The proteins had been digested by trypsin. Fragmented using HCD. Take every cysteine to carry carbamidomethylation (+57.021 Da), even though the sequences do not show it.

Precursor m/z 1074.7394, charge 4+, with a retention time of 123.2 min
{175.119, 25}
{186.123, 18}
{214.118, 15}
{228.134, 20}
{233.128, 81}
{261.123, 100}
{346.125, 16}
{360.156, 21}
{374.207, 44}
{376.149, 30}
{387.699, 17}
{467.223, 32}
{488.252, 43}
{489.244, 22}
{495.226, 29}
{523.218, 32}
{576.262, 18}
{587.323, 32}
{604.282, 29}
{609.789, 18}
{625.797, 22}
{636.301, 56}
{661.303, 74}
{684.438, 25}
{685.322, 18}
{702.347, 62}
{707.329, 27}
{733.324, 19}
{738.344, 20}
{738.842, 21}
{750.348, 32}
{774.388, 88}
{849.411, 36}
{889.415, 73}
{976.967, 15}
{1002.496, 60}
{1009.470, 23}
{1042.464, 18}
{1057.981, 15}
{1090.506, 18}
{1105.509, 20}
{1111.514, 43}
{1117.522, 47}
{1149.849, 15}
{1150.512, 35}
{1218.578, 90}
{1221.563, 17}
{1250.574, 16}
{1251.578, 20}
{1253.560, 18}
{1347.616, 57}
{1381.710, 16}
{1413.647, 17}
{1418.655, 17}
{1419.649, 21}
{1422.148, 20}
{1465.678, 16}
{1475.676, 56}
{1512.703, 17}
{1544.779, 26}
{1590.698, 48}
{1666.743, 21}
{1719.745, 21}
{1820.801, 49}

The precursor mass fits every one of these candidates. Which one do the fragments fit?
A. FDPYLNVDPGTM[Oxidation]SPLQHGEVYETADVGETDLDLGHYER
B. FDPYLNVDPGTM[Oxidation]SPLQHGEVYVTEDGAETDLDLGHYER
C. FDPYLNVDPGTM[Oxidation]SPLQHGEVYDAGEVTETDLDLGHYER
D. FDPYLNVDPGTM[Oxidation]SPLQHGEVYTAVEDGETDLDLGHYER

Pick B, FDPYLNVDPGTM[Oxidation]SPLQHGEVYVTEDGAETDLDLGHYER. b and y ions matched to peaks: 24 for A, 29 for B, 23 for C and 23 for D.

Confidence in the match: 0.99
Peaks accounted for:
175.119 y1+
467.223 y3+
604.282 y4+
661.303 y5+
774.388 y6+
387.699 y6++
889.415 y7+
1002.496 y8+
1117.522 y9+
1218.578 y10+
609.789 y10++
1347.616 y11+
1418.655 y12+
1475.676 y13+
738.344 y13++
1590.698 y14+
1719.745 y15+
1820.801 y16+
1422.148 y25++
1465.678 y26++
1666.743 y30++
1111.514 y30+++
1149.849 y31+++
360.156 b3+
523.218 b4+
636.301 b5+
750.348 b6+
849.411 b7+
1057.981 b19++
1413.647 y25-NH3++
733.324 b6-NH3+
495.226 a4+
186.123 internal NV-CO
214.118 internal NV
228.134 internal LN
233.128 internal PY-CO
261.123 internal PY
346.125 internal TED
374.207 internal PYL
376.149 internal DPY
488.252 internal PYLN
702.347 internal PYLNVD
738.842 y13++ iso1
1419.649 y12+ iso1